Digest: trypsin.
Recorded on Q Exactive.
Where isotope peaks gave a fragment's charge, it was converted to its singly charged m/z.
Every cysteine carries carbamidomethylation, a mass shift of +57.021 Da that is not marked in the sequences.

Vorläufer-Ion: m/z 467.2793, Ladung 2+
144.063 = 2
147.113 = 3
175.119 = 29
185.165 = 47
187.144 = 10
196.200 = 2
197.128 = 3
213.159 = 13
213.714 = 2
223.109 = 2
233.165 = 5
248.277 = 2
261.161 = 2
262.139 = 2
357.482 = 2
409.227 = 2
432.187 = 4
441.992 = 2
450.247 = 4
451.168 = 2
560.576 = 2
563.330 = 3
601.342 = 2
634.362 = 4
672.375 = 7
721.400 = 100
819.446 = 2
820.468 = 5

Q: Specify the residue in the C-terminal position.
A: Arginine, symbol R.

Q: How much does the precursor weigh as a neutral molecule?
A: 932.544 Da, where the mass equals 2 times (m/z − 1.00728).

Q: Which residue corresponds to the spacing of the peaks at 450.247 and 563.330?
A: They sit 113.083 apart, and that matches leucine or isoleucine (L/I) (residue mass 113.084).

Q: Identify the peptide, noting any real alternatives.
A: LVSALFQR
Probability: 99%

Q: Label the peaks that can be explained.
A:
y1	175.119
y3	450.247
y4	563.330
y5	634.362
y6	721.400
y7	820.468
b2	213.159
a2	185.165
internal-LF-CO	233.165
internal-LF	261.161

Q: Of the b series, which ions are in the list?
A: b2.

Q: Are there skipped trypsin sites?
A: Missed cleavages: none.